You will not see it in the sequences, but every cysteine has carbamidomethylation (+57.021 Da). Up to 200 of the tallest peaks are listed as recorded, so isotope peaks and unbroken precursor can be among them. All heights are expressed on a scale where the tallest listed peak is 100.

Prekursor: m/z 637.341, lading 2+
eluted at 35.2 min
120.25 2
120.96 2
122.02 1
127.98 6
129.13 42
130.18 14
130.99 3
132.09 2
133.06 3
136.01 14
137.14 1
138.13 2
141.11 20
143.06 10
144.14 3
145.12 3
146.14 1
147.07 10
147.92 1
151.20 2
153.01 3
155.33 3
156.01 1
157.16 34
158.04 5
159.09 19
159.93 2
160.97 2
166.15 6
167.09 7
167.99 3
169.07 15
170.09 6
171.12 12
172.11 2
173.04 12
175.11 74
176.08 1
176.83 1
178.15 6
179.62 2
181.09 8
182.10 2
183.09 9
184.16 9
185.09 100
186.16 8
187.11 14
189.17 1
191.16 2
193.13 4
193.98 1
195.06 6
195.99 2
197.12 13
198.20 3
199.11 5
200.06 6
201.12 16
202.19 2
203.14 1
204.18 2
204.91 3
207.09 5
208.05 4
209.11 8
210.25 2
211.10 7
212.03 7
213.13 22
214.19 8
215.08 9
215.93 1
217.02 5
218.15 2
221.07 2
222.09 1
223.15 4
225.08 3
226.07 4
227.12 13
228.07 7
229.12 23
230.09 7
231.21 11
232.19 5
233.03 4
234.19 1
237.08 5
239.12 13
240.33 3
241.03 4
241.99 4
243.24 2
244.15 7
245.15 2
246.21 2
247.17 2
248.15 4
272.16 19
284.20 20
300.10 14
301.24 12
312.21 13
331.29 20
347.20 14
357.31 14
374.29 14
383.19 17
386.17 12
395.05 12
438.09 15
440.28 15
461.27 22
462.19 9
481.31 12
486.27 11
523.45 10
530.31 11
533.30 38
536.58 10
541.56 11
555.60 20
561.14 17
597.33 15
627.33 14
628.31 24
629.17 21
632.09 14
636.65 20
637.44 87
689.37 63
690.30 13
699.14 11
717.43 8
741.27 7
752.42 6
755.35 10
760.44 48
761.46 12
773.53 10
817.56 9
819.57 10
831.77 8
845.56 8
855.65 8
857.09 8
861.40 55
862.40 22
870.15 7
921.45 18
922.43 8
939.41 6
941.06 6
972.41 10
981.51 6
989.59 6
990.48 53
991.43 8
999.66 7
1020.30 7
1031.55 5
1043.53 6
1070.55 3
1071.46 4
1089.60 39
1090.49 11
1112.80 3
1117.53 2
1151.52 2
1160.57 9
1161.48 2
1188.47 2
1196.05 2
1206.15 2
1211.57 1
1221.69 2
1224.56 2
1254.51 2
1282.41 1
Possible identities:
- IAVETAGVAATDR (prob. 0.99)
Theoretical neutral mass: 1272.6674 Da; Protein match: Putative S-adenosyl-L-methionine-dependent methyltransferase MSMEG_0095/MSMEI_0092 (MSMEG_0095, A0QNM2); Residues: 216-228; Observed mass: 1272.667 Da; Order taken from the database: G7-V8, A10-D12
Fragment ions: 175.11 y1; 462.19 y4; 533.30 y5; 689.37 y7; 760.44 y8; 861.40 y9; 990.48 y10; 1089.60 y11; 1160.57 y12; 185.09 b2; 284.20 b3; 272.16 y2-H2O; 167.09 b2-H2O; 157.16 a2; 486.27 a5; 628.31 prec-H2O^2; 690.30 y7+i; 761.46 y8+i; 862.40 y9+i; 991.43 y10+i; 1090.49 y11+i; 1161.48 y12+i

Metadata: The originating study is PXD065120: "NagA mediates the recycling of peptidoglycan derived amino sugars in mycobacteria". The sample derives from Mycolicibacterium smegmatis. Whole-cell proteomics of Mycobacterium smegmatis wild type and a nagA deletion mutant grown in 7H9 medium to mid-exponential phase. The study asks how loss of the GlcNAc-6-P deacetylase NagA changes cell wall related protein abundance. Sample details: material: whole cells; medium: Middlebrook 7H9; time: mid-exponential phase (OD600 0.8); genotype: nagA deletion mutant. Protease for the digest: trypsin. The data come from Orbitrap Fusion. Fragment m/z values are accurate only to about 0.5.